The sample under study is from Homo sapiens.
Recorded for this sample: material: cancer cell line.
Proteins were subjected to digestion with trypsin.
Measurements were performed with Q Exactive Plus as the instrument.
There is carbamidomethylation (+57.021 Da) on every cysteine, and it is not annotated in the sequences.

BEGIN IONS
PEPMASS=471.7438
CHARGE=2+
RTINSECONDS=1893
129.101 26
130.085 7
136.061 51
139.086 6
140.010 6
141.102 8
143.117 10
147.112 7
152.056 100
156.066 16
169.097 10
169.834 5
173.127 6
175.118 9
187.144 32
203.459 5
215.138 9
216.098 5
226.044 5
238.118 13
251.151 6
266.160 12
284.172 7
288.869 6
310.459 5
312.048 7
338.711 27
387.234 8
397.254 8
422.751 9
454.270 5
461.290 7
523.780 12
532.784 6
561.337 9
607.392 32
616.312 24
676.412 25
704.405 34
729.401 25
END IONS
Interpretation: APS[Phospho]PLLHK [99%]
Modifications: phosphorylation on S3
Molecular formula: C40H68N11O13P
Mass error: -0.6 ppm
Bond coverage: 5 of 7
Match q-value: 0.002
Organism: Homo sapiens
Order not shown by the fragments: A1-P2, P4-L5
Assignments:
129.101	y1-H2O
130.085	y1-NH3
141.102	a2
147.112	y1
169.097	b2
238.118	b3-H3PO4
266.160	y2-H2O
284.172	y2
338.711	y6-H3PO4++
387.234	y7-H3PO4++
397.254	y3
422.751	p-H3PO4++
461.290	internal PLLH
561.337	b6-H3PO4
607.392	y5
676.412	y6-H3PO4